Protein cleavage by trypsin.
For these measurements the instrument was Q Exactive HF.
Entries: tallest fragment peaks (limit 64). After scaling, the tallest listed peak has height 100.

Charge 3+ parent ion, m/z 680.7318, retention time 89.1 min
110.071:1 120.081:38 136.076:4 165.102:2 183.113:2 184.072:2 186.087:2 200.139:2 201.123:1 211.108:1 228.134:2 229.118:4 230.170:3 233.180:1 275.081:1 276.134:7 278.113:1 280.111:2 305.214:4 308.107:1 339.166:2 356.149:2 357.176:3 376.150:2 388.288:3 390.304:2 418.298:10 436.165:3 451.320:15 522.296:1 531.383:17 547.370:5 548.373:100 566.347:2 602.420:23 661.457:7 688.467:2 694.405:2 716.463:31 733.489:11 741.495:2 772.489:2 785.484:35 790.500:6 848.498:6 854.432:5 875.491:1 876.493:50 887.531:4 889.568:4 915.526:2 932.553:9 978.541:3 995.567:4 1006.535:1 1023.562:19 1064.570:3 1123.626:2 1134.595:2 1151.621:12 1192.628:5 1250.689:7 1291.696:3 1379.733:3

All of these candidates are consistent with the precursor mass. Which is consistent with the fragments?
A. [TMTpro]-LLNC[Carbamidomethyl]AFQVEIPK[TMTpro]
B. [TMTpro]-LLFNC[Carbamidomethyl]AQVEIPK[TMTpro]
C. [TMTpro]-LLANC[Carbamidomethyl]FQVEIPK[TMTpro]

C fits best.

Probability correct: 0.99
Fragment matches:
120.08,imm(F)
186.09,int(AN)
200.14,int(QV-CO)
201.12,int(VE-CO)
211.11,int(VE-H2O)
228.13,int(QV)
229.12,int(VE)
275.08,int(NC[Carbamidomethyl])
276.13,int(FQ)
280.11,int(C[Carbamidomethyl]F-CO)
305.21,intact tag
308.11,int(C[Carbamidomethyl]F)
339.17,int(QVE-H2O)
357.18,int(QVE)
390.30,a1
418.30,b1
436.17,int(C[Carbamidomethyl]FQ)
451.32,y1
531.38,b2
548.37,y2
602.42,b3
661.46,y3
688.47,a4
716.46,b4
772.49,y4-H2O
790.50,y4
848.50,a5
876.49,b5
889.57,y5
995.57,a6
1006.54,b6-NH3
1023.56,b6
1123.63,a7
1134.60,b7-NH3
1151.62,b7
1250.69,b8
1379.73,b9